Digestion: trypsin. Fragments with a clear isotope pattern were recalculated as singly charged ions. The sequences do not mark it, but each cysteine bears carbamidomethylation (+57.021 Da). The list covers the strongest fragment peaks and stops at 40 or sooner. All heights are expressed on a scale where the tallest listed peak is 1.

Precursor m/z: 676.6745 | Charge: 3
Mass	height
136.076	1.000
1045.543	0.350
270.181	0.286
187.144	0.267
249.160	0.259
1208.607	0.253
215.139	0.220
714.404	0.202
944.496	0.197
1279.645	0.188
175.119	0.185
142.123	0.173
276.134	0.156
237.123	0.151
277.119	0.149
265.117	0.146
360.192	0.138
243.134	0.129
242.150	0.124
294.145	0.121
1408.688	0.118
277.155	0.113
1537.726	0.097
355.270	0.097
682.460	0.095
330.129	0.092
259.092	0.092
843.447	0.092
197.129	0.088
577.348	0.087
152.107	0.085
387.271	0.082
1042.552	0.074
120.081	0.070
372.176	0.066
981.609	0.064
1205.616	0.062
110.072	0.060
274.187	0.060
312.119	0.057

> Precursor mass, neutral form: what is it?
It is 2027.002 Da, since (m/z − 1.00728) × 3 gives that value.

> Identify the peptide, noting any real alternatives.
1. LTYLEEAYTTEHW(+3.99)LVR (high, 90%)

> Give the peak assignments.
Y immonium at 136.076, y8 at 1045.543, a2 at 187.144, internal YL-CO at 249.160, y9 at 1208.607, b2 at 215.139, y5 at 714.404, y7 at 944.496, y10 at 1279.645, y1 at 175.119, internal TY-CO at 237.123, internal TY at 265.117, b3-H2O at 360.192, internal LE at 243.134, y11 at 1408.688, internal YL at 277.155, y12 at 1537.726, internal EEA at 330.129, internal EE at 259.092, y6 at 843.447, b2-H2O at 197.129, y4 at 577.348, y3 at 387.271, internal LEE at 372.176, H immonium at 110.072, y2 at 274.187, internal EEA-H2O at 312.119

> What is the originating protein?
dolichyl-diphosphooligosaccharide--protein glycotransferase (LOC118275936, A0A9R0DEK2, Spodoptera frugiperda), residues 698 to 713; it is shared, with other genes numbering 4.

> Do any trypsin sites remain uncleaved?
None.

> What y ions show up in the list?
y1, y2, y3, y4, y5, y6, y7, y8, y9, y10, y11 and y12.

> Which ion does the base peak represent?
Identity of m/z 136.076: Y immonium - the immonium ion of tyrosine.